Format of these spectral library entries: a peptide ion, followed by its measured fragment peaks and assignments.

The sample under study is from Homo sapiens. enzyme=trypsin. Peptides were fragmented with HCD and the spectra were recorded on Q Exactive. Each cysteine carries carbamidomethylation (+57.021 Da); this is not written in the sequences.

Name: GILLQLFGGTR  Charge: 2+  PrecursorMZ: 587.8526
```text
Mz: 84.045 intensity: 107 id: immonium Q-NH3
Mz: 84.081 intensity: 94
Mz: 86.097 intensity: 999 id: immonium L/I
Mz: 88.040 intensity: 36
Mz: 101.071 intensity: 69 id: immonium Q
Mz: 102.055 intensity: 89
Mz: 110.072 intensity: 158
Mz: 115.087 intensity: 33
Mz: 120.081 intensity: 296 id: immonium F
Mz: 129.102 intensity: 142
Mz: 130.086 intensity: 48
Mz: 136.076 intensity: 126
Mz: 143.118 intensity: 167 id: a2
Mz: 147.113 intensity: 87
Mz: 155.082 intensity: 39
Mz: 157.134 intensity: 27
Mz: 159.076 intensity: 48 id: int GT
Mz: 159.092 intensity: 67
Mz: 167.082 intensity: 26
Mz: 171.076 intensity: 31
Mz: 171.113 intensity: 147 id: b2
Mz: 175.119 intensity: 201 id: y1
Mz: 183.149 intensity: 112
Mz: 185.092 intensity: 129
Mz: 187.071 intensity: 24
Mz: 199.180 intensity: 91 id: int IL-CO
Mz: 201.123 intensity: 37
Mz: 211.144 intensity: 71
Mz: 213.087 intensity: 54
Mz: 215.140 intensity: 33
Mz: 217.134 intensity: 26
Mz: 227.175 intensity: 38 id: int IL
Mz: 229.117 intensity: 48
Mz: 234.144 intensity: 31
Mz: 239.175 intensity: 31
Mz: 242.150 intensity: 52 id: int LQ
Mz: 243.135 intensity: 24
Mz: 270.109 intensity: 26
Mz: 284.197 intensity: 142 id: b3
Mz: 286.175 intensity: 30
Mz: 288.203 intensity: 31
Mz: 381.213 intensity: 30
Mz: 390.209 intensity: 52 id: y4
Mz: 401.288 intensity: 54
Mz: 436.728 intensity: 40
Mz: 446.206 intensity: 40
Mz: 470.216 intensity: 24
Mz: 537.277 intensity: 106 id: y5
Mz: 545.279 intensity: 24
Mz: 564.312 intensity: 27
Mz: 565.316 intensity: 39
Mz: 603.348 intensity: 65
Mz: 650.362 intensity: 131 id: y6
Mz: 663.383 intensity: 53
Mz: 664.385 intensity: 65
Mz: 718.374 intensity: 33
Mz: 760.408 intensity: 26 id: y7-H2O
Mz: 761.397 intensity: 28 id: y7-NH3
Mz: 775.389 intensity: 65
Mz: 778.419 intensity: 137 id: y7
Mz: 872.448 intensity: 85
Mz: 874.511 intensity: 37
Mz: 891.505 intensity: 96 id: y8
Mz: 1004.586 intensity: 44 id: y9
```
P(correct): 99%